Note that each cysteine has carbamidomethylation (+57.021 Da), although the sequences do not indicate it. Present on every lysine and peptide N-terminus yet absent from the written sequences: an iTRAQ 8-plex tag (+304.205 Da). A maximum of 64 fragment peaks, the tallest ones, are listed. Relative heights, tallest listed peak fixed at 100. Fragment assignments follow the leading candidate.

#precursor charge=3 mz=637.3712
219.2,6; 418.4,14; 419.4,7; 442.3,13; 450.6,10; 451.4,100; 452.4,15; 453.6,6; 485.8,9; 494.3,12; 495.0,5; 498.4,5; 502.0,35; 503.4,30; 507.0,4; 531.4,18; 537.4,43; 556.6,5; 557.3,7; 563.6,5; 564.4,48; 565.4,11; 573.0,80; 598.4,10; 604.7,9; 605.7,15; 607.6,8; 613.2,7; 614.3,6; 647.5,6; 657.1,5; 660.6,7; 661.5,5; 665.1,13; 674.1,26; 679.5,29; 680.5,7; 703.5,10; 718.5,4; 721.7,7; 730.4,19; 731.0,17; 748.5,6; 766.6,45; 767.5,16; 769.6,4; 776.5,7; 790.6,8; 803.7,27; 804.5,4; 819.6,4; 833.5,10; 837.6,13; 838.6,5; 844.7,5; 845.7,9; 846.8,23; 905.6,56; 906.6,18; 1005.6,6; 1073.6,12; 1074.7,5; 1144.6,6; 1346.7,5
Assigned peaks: [(451.4, "y(1)"), (564.4, "y(2)"), (679.5, "y(3)"), (766.6, "y(4)"), (837.6, "y(5)"), (1005.6, "y(7)"), (604.7, "y(9)²⁺"), (418.4, "b(1)"), (531.4, "b(2)"), (703.5, "b(4)"), (790.6, "b(5)"), (905.6, "b(6)"), (502.0, "b(7)²⁺"), (1073.6, "b(8)"), (537.4, "b(8)²⁺"), (1144.6, "b(9)"), (573.0, "b(9)²⁺"), (1346.7, "b(11)"), (674.1, "b(11)²⁺"), (730.4, "b(12)²⁺"), (748.5, "y(4)-H2O"), (819.6, "y(5)-H2O"), (494.3, "y(7)-H2O²⁺"), (607.6, "b(10)-H2O²⁺"), (665.1, "b(11)-H2O²⁺"), (503.4, "a(2) or y(7)²⁺"), (452.4, "y(1) iso1"), (565.4, "y(2) iso1"), (680.5, "y(3) iso1"), (767.5, "y(4) iso1"), (838.6, "y(5) iso1"), (906.6, "b(6) iso1"), (1074.7, "b(8) iso1")]
Ranked matches:
1. LLTASDPAASDLK - 99%
Mods: only the fixed ones | Molecular formula: C70[13C]14H144N20[15N]2O27 | Intensity explained: 74% | From protein: SET binding protein 1 (Setbp1, A0A8I6A7F2) | Residues: 156-168 | Observed mass: 1909.092 Da

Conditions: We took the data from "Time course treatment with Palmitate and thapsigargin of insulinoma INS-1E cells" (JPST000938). Taxonomy: Rattus rattus. Protease used: trypsin. How were the spectra acquired? On LTQ Orbitrap Velos, using CID. Fragments were measured at unit resolution, so match them within 0.5 m/z.